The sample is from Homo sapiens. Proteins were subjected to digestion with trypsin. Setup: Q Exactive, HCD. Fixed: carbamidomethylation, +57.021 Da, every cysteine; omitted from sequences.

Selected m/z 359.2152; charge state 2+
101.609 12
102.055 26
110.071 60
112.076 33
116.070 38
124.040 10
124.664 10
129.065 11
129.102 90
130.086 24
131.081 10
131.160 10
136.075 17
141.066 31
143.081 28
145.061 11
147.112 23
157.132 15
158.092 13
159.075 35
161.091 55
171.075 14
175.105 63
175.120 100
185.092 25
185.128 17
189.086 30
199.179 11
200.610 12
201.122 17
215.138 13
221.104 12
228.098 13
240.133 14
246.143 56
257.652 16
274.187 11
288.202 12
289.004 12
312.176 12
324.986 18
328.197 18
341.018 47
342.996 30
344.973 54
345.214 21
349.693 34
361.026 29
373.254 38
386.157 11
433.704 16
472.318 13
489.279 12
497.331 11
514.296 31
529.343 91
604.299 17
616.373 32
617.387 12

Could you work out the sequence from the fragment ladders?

Neutral precursor mass: 716.416 Da, from m/z 359.2152 at charge 2+.

Take water plus a proton (19.018) as the start and read the y series from the C-terminus:
y1 175.120: +156.102 = R
y2 274.187: +99.067 = V
y3 373.254: +99.067 = V
y4 472.318: +99.064 = V
y5 529.343: +57.025 = G
y6 616.373: +87.030 = S
Spacing between the final y ion and MH+: 101.05 = T

Answer: the peptide is TSGVVVR, with calculated mass 716.418 Da.

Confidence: 0.99
Peak labels:
- 175.12: y1
- 529.34: y5
- 161.09: a2
- 373.25: y3
- 616.37: y6
- 189.09: b2
- 171.08: b2-H2O
- 472.32: y4
- 228.10: b3-H2O
- 158.09: y1-NH3
- 274.19: y2